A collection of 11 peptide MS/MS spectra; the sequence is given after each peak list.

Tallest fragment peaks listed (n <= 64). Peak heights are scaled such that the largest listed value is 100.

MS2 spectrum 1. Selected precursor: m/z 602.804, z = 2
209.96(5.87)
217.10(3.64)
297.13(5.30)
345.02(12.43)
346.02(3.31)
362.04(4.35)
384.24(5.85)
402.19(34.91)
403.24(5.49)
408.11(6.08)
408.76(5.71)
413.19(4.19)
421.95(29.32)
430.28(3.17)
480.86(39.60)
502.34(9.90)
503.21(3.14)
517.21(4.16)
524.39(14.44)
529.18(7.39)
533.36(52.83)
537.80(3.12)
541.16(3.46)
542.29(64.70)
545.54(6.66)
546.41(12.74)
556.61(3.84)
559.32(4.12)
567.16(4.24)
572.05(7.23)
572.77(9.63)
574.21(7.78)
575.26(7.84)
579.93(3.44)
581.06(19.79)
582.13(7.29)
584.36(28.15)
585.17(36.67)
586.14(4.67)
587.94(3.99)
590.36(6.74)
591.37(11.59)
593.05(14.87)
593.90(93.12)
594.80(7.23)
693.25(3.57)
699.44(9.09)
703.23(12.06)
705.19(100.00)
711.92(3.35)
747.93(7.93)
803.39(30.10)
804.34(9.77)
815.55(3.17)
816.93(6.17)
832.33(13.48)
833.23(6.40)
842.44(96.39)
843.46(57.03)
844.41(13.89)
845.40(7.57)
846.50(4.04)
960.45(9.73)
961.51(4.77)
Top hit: IMKEWDPTGK, 99%
Source protein: 40S ribosomal protein S3 (CHLRE_02g102250v5, A0A2K3E2C7)
Protein's organism: Chlamydomonas reinhardtii
Peak labels: 402.19 y4, 517.21 y5, 703.23 y6, 832.33 y7, 960.45 y8, 480.86 y8²⁺, 546.41 y9²⁺, 502.34 b4, 803.39 b6, 384.24 y4-H2O, 217.10 a2, 593.90 parent-H2O²⁺, 403.24 y4 13C, 503.21 b4 13C, 804.34 b6 13C, 833.23 y7 13C, 961.51 y8 13C

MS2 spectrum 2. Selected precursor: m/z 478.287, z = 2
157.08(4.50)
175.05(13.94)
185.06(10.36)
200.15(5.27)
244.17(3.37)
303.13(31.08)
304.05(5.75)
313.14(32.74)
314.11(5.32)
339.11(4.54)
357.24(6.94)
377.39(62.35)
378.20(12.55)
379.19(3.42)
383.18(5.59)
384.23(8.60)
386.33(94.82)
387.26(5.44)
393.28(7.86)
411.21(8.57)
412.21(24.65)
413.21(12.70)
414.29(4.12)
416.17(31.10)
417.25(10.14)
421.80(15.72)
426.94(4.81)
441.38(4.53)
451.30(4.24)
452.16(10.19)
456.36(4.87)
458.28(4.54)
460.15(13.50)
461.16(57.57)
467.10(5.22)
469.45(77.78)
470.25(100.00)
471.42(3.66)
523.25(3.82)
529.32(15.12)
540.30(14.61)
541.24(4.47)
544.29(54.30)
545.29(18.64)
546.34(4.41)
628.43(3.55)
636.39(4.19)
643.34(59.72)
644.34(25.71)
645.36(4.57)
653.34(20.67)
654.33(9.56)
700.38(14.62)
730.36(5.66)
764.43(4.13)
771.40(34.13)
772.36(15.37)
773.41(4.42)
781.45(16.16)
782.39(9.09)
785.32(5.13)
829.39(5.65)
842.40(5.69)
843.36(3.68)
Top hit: LAQVQLQR, 99%
Source protein: Uncharacterized protein (CHLRE_08g361500v5, A0A2K3DGK2)
Protein's organism: Chlamydomonas reinhardtii
Peak labels: 175.05 y1, 303.13 y2, 416.17 y3, 544.29 y4, 643.34 y5, 771.40 y6, 386.33 y6²⁺, 842.40 y7, 421.80 y7²⁺, 185.06 b2, 313.14 b3, 412.21 b4, 540.30 b5, 653.34 b6, 781.45 b7, 523.25 b5-NH3, 636.39 b6-NH3, 764.43 b7-NH3, 384.23 a4, 469.45 parent-H2O²⁺, 470.25 parent-NH3²⁺, 417.25 y3 13C, 541.24 b5 13C, 545.29 y4 13C, 644.34 y5 13C, 654.33 b6 13C, 772.36 y6 13C, 782.39 b7 13C, 843.36 y7 13C

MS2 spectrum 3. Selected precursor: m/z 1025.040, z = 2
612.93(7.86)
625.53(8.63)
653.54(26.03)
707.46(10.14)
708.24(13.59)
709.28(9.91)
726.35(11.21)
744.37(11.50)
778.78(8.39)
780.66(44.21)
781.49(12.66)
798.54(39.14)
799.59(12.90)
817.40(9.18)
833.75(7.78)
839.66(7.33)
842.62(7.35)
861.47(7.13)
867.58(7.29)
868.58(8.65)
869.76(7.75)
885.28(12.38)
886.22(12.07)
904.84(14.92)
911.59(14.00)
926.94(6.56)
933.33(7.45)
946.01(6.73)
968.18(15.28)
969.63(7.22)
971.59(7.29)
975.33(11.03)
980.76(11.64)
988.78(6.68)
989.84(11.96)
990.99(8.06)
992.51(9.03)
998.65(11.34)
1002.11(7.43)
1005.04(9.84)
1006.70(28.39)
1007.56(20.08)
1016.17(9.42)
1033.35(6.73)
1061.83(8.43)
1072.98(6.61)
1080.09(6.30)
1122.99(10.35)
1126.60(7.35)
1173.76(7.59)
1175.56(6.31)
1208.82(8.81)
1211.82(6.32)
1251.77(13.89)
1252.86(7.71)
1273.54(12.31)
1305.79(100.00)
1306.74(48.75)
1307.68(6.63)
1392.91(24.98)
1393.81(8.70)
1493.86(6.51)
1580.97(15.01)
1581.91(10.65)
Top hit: QIAGVSTSPPAELPAQAQAGR, 90%
Source protein: HECT-type E3 ubiquitin transferase (CHLRE_07g312900v5, A0A2K3DIG8)
Protein's organism: Chlamydomonas reinhardtii
Peak labels: 798.54 y8, 911.59 y9, 1208.82 y12, 1305.79 y13, 653.54 y13²⁺, 1392.91 y14, 1493.86 y15, 1580.97 y16, 904.84 y19²⁺, 744.37 b8, 1251.77 b13, 992.51 b11-NH3, 1016.17 parent-H2O²⁺, 799.59 y8 13C, 1252.86 b13 13C, 1306.74 y13 13C, 1393.81 y14 13C, 1581.91 y16 13C

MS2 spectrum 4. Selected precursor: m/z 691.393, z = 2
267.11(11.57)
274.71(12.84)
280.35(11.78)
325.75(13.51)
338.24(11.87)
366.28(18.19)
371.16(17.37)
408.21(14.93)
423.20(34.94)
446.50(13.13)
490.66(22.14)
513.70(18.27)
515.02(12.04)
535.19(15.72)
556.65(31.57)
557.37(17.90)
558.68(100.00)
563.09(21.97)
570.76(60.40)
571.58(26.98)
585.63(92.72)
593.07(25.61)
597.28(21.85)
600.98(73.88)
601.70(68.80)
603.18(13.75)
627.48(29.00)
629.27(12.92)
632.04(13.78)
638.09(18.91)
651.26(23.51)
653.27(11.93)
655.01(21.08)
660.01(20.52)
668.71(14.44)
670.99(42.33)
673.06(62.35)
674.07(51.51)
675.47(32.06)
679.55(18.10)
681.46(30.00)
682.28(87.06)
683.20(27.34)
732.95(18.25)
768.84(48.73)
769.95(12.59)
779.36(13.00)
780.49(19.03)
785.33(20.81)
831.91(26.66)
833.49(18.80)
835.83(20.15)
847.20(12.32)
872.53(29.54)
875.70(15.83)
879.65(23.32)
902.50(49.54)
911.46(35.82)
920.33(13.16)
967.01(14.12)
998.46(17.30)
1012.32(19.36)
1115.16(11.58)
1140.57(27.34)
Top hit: KLAASGEKPEPVR, 98%
Source protein: Uncharacterized protein (CHLRE_08g360900v5, A8J493)
Protein's organism: Chlamydomonas reinhardtii
Peak labels: 371.16 y3, 597.28 y5, 911.46 y8, 998.46 y9, 1140.57 y11, 570.76 y11²⁺, 627.48 y12²⁺, 785.33 b8, 366.28 b4-H2O, 682.28 parent-H2O²⁺

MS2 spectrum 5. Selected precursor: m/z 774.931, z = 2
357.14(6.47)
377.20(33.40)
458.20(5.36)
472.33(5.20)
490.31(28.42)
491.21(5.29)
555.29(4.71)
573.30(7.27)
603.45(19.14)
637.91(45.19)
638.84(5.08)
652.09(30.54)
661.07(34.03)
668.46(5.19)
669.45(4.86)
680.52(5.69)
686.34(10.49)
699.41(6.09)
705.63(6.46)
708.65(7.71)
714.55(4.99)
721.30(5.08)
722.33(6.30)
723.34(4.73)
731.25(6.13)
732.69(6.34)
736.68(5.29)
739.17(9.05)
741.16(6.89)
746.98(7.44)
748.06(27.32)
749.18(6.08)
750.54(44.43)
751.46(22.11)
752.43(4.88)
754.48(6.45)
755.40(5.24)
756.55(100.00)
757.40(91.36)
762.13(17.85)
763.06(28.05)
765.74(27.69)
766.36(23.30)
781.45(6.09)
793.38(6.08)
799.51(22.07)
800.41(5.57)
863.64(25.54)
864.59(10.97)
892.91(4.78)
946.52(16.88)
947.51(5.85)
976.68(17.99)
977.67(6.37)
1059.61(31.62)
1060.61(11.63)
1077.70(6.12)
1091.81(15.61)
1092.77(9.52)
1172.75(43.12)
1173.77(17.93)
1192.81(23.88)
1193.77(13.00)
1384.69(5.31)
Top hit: DLQTDLLFILTEK, 99%
Source protein: DNA damage-binding protein 1 (CHLRE_10g432000v5, A0A2K3D9X5)
Protein's organism: Chlamydomonas reinhardtii
Peak labels: 377.20 y3, 490.31 y4, 603.45 y5, 750.54 y6, 863.64 y7, 976.68 y8, 1091.81 y9, 1192.81 y10, 661.07 y11²⁺, 357.14 b3, 458.20 b4, 573.30 b5, 686.34 b6, 799.51 b7, 946.52 b8, 1059.61 b9, 1172.75 b10, 472.33 y4-H2O, 652.09 y11-H2O²⁺, 555.29 b5-H2O, 668.46 b6-H2O, 781.45 b7-H2O, 491.21 y4 13C, 751.46 y6 13C, 800.41 b7 13C, 864.59 y7 13C, 947.51 b8 13C, 977.67 y8 13C, 1060.61 b9 13C, 1092.77 y9 13C, 1173.77 b10 13C, 1193.77 y10 13C

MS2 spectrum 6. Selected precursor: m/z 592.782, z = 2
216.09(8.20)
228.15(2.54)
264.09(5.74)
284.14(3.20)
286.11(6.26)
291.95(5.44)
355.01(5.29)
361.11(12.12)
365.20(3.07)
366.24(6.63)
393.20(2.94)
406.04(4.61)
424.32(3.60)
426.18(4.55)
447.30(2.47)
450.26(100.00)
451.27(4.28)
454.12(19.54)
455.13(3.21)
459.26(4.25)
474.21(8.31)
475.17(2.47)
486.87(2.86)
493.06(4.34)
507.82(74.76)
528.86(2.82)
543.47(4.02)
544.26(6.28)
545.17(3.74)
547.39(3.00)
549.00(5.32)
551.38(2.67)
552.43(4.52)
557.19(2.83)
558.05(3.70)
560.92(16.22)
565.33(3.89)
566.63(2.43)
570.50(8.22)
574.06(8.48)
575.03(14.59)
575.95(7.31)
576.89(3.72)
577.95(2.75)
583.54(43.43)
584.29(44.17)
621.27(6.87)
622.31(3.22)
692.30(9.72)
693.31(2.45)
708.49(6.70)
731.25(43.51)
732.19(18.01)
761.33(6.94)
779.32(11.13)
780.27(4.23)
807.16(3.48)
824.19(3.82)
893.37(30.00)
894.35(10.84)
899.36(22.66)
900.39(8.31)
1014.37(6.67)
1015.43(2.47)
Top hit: GIDPAPGDESAR, 90%
Source protein: Large ribosomal subunit protein bL21m (CHLRE_09g388550v5, A0A2K3DDN8)
Protein's organism: Chlamydomonas reinhardtii
Peak labels: 731.25 y7, 899.36 y9, 450.26 y9²⁺, 1014.37 y10, 507.82 y10²⁺, 286.11 b3, 454.12 b5, 551.38 b6, 228.15 y2-H2O, 365.20 b4-H2O, 426.18 a5, 583.54 parent-H2O²⁺, 455.13 b5 13C, 732.19 y7 13C, 900.39 y9 13C, 1015.43 y10 13C

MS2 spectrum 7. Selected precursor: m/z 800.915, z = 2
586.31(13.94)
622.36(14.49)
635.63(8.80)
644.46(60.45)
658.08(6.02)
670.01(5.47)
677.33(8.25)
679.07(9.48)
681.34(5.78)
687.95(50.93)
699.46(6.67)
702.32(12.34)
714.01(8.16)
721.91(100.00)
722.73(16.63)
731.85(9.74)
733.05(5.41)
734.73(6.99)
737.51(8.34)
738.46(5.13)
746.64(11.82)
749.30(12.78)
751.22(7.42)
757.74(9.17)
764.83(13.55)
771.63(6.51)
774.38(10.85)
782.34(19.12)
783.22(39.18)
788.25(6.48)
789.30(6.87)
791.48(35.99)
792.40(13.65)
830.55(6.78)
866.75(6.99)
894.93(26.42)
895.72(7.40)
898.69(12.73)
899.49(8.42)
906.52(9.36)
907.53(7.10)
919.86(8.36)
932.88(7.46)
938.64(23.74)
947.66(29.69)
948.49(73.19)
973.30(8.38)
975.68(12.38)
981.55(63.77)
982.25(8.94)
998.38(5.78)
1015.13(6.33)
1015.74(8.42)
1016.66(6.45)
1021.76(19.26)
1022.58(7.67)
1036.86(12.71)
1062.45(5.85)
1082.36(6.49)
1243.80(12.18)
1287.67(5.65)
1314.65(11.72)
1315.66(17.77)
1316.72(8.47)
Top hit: LISPQTMMLGQEPR, 90%
Source protein: MPN domain-containing protein (CHLRE_01g011500v5, A0A2K3E5K0)
Protein's organism: Chlamydomonas reinhardtii
Peak labels: 586.31 y5, 699.46 y6, 830.55 y7, 1062.45 y9, 1287.67 y11, 644.46 y11²⁺, 687.95 y12²⁺, 681.34 y6-H2O, 622.36 b6-H2O, 998.38 b9-NH3, 791.48 parent-H2O²⁺

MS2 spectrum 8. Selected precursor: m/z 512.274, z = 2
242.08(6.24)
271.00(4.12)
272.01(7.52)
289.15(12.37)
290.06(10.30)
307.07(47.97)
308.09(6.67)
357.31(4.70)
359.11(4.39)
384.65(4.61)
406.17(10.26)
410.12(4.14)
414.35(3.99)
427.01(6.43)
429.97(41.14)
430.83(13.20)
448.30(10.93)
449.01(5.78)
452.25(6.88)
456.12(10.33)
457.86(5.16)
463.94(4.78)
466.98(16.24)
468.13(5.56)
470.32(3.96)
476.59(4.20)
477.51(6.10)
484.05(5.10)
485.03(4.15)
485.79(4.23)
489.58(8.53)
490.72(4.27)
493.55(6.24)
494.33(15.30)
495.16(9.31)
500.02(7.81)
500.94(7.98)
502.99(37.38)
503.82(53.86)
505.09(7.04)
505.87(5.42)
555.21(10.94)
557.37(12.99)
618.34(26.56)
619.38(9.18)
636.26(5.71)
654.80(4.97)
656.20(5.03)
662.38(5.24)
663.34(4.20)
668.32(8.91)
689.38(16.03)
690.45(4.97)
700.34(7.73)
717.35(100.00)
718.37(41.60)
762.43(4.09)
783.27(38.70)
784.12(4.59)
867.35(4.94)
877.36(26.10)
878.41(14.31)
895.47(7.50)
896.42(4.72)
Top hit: RFSNLVC(cam)K, 99%
Peak labels: 307.07 y2, 406.17 y3, 867.35 y7, 618.34 b5, 717.35 b6, 877.36 b7, 289.15 y2-H2O, 700.34 b6-NH3, 689.38 a6, 502.99 parent-H2O²⁺, 619.38 b5 13C, 718.37 b6 13C, 878.41 b7 13C

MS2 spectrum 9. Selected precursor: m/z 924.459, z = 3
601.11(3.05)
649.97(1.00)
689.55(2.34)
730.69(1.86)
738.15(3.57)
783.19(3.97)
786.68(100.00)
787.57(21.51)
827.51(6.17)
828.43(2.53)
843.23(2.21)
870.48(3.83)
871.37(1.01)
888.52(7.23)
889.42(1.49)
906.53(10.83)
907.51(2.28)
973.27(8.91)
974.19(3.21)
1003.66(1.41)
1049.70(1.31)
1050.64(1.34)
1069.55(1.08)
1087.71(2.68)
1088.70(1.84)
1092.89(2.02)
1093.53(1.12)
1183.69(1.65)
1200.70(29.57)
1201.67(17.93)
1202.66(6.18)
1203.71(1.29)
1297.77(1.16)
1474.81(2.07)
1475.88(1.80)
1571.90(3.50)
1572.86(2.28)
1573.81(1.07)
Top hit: QPAYQPAAPYLPPPPGGPGSYGAGYAAR, 90%
Source protein: Uncharacterized protein (CHLRE_07g313450v5, A0A2K3DII2)
Protein's organism: Chlamydomonas reinhardtii
Peak labels: 689.55 y15²⁺, 1474.81 y16, 786.68 y17²⁺, 973.27 y20²⁺, 1092.89 y23²⁺, 827.51 b8, 1087.71 b10, 1200.70 b11, 1297.77 b12, 906.53 b9-H2O, 1088.70 b10 13C, 1201.67 b11 13C, 1475.88 y16 13C

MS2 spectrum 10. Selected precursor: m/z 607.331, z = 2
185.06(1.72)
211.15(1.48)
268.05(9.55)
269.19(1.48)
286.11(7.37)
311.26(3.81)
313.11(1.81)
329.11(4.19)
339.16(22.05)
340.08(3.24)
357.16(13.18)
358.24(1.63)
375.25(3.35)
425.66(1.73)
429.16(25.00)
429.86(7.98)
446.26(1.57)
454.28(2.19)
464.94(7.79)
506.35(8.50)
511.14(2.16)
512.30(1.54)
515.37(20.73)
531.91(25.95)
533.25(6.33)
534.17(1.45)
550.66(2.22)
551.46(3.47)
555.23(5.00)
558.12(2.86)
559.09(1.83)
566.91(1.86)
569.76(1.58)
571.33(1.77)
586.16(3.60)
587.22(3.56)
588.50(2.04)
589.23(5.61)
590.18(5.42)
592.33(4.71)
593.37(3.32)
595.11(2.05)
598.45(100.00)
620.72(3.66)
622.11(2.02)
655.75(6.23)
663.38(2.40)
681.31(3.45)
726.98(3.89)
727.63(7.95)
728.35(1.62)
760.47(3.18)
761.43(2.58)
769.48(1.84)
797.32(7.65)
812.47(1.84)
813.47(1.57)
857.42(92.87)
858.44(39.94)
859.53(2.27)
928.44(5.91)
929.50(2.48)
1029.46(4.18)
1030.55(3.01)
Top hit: LATAPGVASAAER, 99%
Source protein: Peptidase S59 domain-containing protein (CHLRE_02g086887v5, A0A2K3E0Z7)
Protein's organism: Chlamydomonas reinhardtii
Peak labels: 375.25 y3, 533.25 y5, 760.47 y8, 857.42 y9, 928.44 y10, 1029.46 y11, 515.37 y11²⁺, 185.06 b2, 357.16 b4, 454.28 b5, 511.14 b6, 681.31 b8, 586.16 y6-H2O, 506.35 y11-H2O²⁺, 268.05 b3-H2O, 339.16 b4-H2O, 592.33 b7-H2O, 663.38 b8-H2O, 329.11 a4, 429.16 y4-NH3 or y9²⁺, 598.45 parent-H2O²⁺, 358.24 b4 13C, 534.17 y5 13C, 858.44 y9 13C, 929.50 y10 13C, 1030.55 y11 13C

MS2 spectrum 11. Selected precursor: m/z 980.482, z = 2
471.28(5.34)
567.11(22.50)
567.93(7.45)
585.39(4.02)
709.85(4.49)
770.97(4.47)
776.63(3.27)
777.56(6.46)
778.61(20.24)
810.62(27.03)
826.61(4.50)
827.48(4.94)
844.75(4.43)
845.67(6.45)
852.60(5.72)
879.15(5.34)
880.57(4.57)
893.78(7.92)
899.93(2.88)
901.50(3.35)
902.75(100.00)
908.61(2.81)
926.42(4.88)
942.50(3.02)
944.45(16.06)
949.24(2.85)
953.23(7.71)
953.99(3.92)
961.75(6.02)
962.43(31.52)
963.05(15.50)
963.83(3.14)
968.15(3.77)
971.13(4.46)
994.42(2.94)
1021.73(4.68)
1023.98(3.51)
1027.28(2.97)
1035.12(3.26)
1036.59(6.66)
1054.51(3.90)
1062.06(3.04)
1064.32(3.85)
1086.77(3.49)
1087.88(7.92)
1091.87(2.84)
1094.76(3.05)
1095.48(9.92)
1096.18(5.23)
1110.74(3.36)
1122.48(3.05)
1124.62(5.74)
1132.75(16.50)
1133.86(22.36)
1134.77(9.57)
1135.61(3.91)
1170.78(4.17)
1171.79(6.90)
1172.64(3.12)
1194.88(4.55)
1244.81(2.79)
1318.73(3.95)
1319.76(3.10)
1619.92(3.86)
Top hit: GVPSPGFFTQDLENPAQR, 90%
Source protein: Protease Do-like PDZ domain-containing protein (CHLRE_14g617600v5, A8HNV3)
Protein's organism: Chlamydomonas reinhardtii
Peak labels: 471.28 y4, 585.39 y5, 827.48 y7, 942.50 y8, 1171.79 y10, 1318.73 y11, 1619.92 y14, 902.75 y16²⁺, 1133.86 b11, 810.62 y7-NH3 or y14²⁺, 1134.77 b11 13C, 1172.64 y10 13C, 1319.76 y11 13C

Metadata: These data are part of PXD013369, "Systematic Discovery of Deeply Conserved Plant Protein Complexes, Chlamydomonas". Derived from Chlamydomonas reinhardtii. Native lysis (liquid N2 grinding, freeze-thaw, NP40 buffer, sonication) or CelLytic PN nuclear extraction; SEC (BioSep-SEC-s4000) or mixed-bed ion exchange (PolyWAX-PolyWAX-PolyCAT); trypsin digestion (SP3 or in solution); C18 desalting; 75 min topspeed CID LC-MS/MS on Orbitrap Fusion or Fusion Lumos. Proteolytic enzyme: trypsin. Low-resolution MS/MS; allow 0.5 m/z on fragment masses.